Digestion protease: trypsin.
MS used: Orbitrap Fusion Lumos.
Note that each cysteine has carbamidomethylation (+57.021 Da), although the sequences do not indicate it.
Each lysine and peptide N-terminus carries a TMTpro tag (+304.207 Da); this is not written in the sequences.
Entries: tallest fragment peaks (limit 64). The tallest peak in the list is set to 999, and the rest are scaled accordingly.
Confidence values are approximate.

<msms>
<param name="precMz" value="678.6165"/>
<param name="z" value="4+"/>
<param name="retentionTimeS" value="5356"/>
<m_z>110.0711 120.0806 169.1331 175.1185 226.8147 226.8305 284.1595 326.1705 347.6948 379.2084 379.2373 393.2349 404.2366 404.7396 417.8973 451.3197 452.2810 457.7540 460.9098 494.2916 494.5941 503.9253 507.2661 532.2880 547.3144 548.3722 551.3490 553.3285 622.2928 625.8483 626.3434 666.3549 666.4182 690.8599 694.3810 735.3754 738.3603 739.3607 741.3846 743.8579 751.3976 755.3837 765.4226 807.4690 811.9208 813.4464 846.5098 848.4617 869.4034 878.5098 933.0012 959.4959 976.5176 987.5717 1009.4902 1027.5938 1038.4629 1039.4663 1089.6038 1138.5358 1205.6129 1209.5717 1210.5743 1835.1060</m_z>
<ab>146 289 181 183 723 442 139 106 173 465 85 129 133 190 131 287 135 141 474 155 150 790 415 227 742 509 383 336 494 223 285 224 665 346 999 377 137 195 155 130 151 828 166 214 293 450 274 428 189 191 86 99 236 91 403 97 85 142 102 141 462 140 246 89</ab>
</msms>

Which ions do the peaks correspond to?
immonium H = 110.0711, immonium F = 120.0806, y(1) = 175.1185, b(4)(2+) = 393.2349, b(8)(3+) = 417.8973, b(1) = 452.2810, b(5)(2+) = 457.7540, b(9)(3+) = 460.9098, b(10)(3+) = 503.9253, y(4) = 507.2661, b(2) = 551.3490, y(5) = 622.2928, b(8)(2+) = 626.3434, b(9)(2+) = 690.8599, y(6) = 735.3754, b(10)(2+) = 755.3837, b(11)(2+) = 811.9208, y(7) = 848.4617, y(8)-NH3 = 959.4959, y(8) = 976.5176, b(6) = 1027.5938, y(9) = 1089.6038

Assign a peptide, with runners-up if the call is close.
{"FVPHELSHEEILQLIDNFAR": 0.99}

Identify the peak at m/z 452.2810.
m/z 452.2810 is labelled b(1), which refers to the first residue (F), charge 1+.